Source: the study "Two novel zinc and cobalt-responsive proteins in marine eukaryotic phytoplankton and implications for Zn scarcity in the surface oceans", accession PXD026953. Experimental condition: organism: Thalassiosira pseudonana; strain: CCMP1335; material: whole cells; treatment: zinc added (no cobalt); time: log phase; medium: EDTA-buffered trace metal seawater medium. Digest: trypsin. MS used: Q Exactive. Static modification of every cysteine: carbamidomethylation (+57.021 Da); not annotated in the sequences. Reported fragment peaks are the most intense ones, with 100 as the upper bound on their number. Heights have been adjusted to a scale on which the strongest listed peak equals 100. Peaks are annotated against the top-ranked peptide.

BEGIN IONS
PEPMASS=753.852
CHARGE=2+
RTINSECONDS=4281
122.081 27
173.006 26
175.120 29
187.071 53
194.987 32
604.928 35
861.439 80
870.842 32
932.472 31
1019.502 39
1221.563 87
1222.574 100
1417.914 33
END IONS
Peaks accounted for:
- y1+, 175.120
- y8+, 861.439
- y9+, 932.472
- y10+, 1019.502
- y12+, 1221.563
- b2+, 187.071
- y12+ iso1, 1222.574
Hits:
* DAVDSSASVESQVGR - 0.90
Calculated monoisotopic mass: 1505.6958 Da
Share of listed intensity explained: 69%
Cleavages seen: 6 of 14
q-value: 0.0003
From protein: Ascorbate peroxidase (THAPSDRAFT_38724, B8CFA9)
Location: 117-131
Precursor neutral mass: 1505.689 Da
Order not fixed by the main ion series: D1-A2, D4-S5, S8-G14